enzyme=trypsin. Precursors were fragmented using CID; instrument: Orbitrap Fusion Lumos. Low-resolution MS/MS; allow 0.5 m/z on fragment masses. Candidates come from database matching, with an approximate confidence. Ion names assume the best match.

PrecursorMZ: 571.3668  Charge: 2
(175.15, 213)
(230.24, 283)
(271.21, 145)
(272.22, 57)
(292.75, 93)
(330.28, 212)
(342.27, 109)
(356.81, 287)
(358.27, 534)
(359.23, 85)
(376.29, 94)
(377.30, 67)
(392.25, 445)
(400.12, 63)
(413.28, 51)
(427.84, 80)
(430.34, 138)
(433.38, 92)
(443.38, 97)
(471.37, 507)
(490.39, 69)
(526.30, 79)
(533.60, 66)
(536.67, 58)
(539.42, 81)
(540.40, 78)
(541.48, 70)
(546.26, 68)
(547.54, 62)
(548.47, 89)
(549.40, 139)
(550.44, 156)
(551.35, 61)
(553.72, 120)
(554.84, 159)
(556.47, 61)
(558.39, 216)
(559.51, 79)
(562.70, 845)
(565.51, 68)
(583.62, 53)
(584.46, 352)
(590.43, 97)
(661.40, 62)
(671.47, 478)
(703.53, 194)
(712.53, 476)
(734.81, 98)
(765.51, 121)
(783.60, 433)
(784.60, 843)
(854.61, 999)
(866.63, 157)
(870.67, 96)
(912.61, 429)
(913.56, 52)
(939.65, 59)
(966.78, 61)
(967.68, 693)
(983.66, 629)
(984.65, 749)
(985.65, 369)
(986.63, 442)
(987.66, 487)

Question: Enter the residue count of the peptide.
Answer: 8 amino acid residues.

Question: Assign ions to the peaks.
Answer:
175.15 → y1
271.21 → y2-NH3
330.28 → a1
342.27 → y3-NH3
358.27 → b1
413.28 → y4-NH3
430.34 → y4
443.38 → a2
471.37 → b2
556.47 → a3
558.39 → y5
559.51 → y5 13C
562.70 → parent-H2O 2+
584.46 → b3
671.47 → y6
712.53 → b4
765.51 → b5-H2O
783.60 → b5
784.60 → y7
854.61 → b6
939.65 → a7
967.68 → b7

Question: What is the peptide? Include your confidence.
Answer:
#1 [TMT6plex]-QLLQAALR: 0.99

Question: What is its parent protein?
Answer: Coiled-coil and C2 domain-containing protein 1A (CC2D1A, Q6P1N0), residues 503 to 510.